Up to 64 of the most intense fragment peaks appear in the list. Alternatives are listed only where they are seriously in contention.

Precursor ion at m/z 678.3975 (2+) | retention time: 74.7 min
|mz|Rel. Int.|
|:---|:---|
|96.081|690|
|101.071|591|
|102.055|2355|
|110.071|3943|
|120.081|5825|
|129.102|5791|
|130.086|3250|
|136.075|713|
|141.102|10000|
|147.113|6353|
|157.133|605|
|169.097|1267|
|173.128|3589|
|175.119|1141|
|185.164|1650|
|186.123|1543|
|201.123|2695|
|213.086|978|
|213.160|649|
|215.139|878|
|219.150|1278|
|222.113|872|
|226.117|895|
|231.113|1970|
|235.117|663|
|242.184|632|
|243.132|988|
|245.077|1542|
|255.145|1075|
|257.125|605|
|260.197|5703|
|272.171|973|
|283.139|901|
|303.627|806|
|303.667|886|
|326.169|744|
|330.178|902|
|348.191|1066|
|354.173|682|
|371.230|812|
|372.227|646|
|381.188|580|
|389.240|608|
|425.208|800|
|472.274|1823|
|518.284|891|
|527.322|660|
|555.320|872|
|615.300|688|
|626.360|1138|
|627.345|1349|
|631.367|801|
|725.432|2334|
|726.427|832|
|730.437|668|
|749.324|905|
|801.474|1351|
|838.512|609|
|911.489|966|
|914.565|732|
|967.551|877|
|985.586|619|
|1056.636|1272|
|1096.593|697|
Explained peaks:
147.11	y1
129.10	y1-H2O
260.20	y2
130.09	y1-NH3
102.06	Imm-E
725.43	b7
801.47	y7
1056.64	y10
626.36	b6
272.17	a2
283.14	b2-NH3
518.28	y4
967.55	b9
555.32	b5
371.23	y3-H2O
631.37	y5
425.21	b4-NH3
914.57	y8
1096.59	b10
354.17	b3-NH3
730.44	y6
985.59	y9
838.51	b8
389.24	y3
257.13	int(NAA)
Suggested sequence: K[+57.0215]NAAIAVLEELK
Reliability: good
Modifications: carbamidomethylation on K1 | Share of listed intensity explained: 41% | Taxon: Homo sapiens | Precursor neutral mass: 1354.780 Da

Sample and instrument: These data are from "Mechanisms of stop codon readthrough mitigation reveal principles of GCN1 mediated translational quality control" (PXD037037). Organisms in this study: Caenorhabditis elegans and Homo sapiens. Protein cleavage by trypsin. Acquisition: HCD on Q Exactive HF.